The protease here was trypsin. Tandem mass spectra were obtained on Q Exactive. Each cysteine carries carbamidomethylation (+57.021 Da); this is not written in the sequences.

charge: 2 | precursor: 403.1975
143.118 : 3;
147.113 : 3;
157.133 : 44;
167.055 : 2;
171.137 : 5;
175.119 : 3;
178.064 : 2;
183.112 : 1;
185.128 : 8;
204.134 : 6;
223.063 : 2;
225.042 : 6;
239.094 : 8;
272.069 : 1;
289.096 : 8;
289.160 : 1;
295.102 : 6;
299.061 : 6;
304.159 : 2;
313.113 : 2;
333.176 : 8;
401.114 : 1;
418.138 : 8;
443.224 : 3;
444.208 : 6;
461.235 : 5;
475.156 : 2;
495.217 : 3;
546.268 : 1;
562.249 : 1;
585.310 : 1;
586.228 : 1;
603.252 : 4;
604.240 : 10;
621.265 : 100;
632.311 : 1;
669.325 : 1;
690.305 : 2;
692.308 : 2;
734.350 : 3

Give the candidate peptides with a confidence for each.
AICQEGK (confidence 0.99)

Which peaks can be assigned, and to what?
147.113 y1, 204.134 y2, 333.176 y3, 461.235 y4, 621.265 y5, 734.350 y6, 185.128 b2, 443.224 y4-H2O, 444.208 y4-NH3, 603.252 y5-H2O, 604.240 y5-NH3, 157.133 a2, 289.096 internal CQ, 418.138 internal CQE, 475.156 internal CQEG

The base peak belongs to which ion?
m/z 621.265, ion y5, the last 5 residues (CQEGK), charge 1+.

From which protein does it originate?
Complement factor H-related protein 5 (CFHR5, Q9BXR6), residues 556 to 562.

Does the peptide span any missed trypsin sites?
No.